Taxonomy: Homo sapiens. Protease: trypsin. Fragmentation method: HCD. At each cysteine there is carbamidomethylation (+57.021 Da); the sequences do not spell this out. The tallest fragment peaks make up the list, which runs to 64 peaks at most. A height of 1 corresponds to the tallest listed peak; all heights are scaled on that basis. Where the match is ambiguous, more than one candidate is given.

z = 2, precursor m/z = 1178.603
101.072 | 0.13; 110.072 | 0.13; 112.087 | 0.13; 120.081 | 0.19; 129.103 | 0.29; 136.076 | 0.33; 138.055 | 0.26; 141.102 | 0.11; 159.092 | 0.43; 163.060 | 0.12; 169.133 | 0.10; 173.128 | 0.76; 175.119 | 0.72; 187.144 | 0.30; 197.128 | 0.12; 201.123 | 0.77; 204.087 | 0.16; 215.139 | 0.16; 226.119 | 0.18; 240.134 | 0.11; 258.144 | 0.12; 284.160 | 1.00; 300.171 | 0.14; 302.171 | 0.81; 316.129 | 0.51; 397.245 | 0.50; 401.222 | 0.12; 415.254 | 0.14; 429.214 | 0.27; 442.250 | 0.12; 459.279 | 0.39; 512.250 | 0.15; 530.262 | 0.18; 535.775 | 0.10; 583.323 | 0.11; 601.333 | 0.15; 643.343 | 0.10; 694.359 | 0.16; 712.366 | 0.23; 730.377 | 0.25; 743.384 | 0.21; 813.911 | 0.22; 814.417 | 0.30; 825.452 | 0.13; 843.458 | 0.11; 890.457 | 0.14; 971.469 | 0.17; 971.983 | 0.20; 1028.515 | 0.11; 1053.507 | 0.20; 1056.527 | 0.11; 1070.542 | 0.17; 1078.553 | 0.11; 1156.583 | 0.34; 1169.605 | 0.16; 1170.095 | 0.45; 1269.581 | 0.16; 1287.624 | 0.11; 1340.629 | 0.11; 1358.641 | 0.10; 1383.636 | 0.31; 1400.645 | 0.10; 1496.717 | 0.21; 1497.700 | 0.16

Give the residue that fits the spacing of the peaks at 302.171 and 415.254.
The observed gap, 113.083, agrees with the residue mass of leucine or isoleucine (L/I), 113.084.

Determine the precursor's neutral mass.
2355.191 Da, the result of (m/z minus 1.00728) times 2.

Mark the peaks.
175.119: y1 +R
459.279: y3 +QR
1070.542: y8
1400.645: y11 +NSE
813.911: y13 2+ +II
971.469: y15 2+ +WE
1078.553: y17 2+ +TI
201.123: b2 +TV
302.171: b3 +T
415.254: b4 +I
601.333: b5 +W
730.377: b6 +E
843.458: b7 +I
442.250: y3-NH3
743.384: y6-NH3
890.457: y7-NH3
1053.507: y8-NH3
1269.581: y10-NH3
1383.636: y11-NH3
1496.717: y12-NH3
284.160: b3-H2O
397.245: b4-H2O
583.323: b5-H2O
712.366: b6-H2O
825.452: b7-H2O
173.128: a2
1169.605: prec-H2O 2+
1170.095: prec-NH3 2+
187.144: TI-CO internal
197.128: TI-H2O internal
215.139: TI internal
300.171: IW internal
316.129: WE internal
429.214: IWE internal
530.262: TIWE internal
101.072: imm. Q
112.087: imm. R-NH3
120.081: imm. F
136.076: imm. Y
159.092: imm. W
814.417: y13 2+ M+1

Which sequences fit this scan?
TVTIWEIINSEYFTAEQRR - high

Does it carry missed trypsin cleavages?
Missed cleavages: 1; C-terminal to R18.

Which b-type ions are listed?
b2, b3, b4, b5, b6 and b7.